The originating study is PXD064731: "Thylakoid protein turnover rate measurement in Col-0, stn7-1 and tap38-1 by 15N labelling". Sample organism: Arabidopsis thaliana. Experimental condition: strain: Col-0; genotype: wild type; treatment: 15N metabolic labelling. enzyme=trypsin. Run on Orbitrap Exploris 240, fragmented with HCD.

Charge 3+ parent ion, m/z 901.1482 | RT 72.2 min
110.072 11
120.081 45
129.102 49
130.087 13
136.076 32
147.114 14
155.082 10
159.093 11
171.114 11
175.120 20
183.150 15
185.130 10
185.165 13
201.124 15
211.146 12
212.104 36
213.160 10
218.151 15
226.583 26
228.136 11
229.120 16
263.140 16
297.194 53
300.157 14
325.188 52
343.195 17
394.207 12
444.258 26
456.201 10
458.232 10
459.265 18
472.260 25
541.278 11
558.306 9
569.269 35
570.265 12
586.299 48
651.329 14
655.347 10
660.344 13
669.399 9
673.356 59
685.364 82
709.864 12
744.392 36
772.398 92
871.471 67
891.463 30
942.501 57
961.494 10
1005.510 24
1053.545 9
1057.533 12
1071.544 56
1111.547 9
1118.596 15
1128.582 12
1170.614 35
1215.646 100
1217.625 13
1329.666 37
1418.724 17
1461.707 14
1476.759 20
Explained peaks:
ion	m/z
y1	175.120
y4	459.265
y6	685.364
y7	772.398
y8	871.471
y9	942.501
y10	1071.544
y11	1170.614
b6	669.399
b8	961.494
b13	1418.724
b13(2+)	709.864
y10-18	1053.545
b3-17	325.188
b12-18	1329.666
internal-VEA	300.157
Y immonium	136.076
Assignment: VNKVDLYEN[+0.9840]GTIAIVEAVSPELGNR
Estimated confidence: fair
Other possibilities: VN[+0.9840]KVDLYENGTIAIVEAVSPELGNR (speculative)
Positional isomers that this scan does not fully resolve.
Measured neutral mass: 2700.423 Da